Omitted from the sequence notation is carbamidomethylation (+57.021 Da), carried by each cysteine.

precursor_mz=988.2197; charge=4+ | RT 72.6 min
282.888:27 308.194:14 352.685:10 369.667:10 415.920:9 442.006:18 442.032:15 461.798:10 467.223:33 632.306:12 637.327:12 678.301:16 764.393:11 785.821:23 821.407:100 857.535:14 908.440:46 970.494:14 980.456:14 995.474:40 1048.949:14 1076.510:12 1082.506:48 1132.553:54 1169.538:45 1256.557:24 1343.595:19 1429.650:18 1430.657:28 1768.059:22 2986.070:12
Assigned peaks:
467.223: y3+ +YER
637.327: y5+ +GL
821.407: y7+ +PS
908.440: y8+ +S
995.474: y9+ +S
1082.506: y10+ +S
1169.538: y11+ +S
1256.557: y12+ +S
1343.595: y13+ +S
678.301: b6+
1132.553: b11+
308.194: internal PPI
Peptide call: LTGQDYKPGTAPPISSSSAPSTTTSSSSSSSSSPSGLYER
Conf.: fairly high
PTMs: none
Chemical formula: C164H261N45O68
Calculated mass: 3948.8349 Da
Precursor mass error: +3.8 ppm
Matched intensity: 61%
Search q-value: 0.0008
Measured neutral mass: 3948.850 Da
Stretches of unproven order: L1-Y6, K7-A11, P12-S27, P34-S35, G36-L37, Y38-R40

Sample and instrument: Species of origin: Sparus aurata. Gilthead seabream were exposed to mild and more intense levels of different stressors (overcrowding, repeated net-handling, hypoxia) in triplicate tanks, with four fish per tank sampled. Skin mucus proteomes were profiled by shotgun proteomics to find minimally invasive stress biomarkers and stress-related pathway changes. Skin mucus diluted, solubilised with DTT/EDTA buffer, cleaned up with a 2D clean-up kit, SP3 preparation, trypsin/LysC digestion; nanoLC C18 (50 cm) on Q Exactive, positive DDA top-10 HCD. Sample conditions: material: skin mucus; treatment: hypoxia. The protein sample was treated with trypsin for digestion. Instrument: Q Exactive.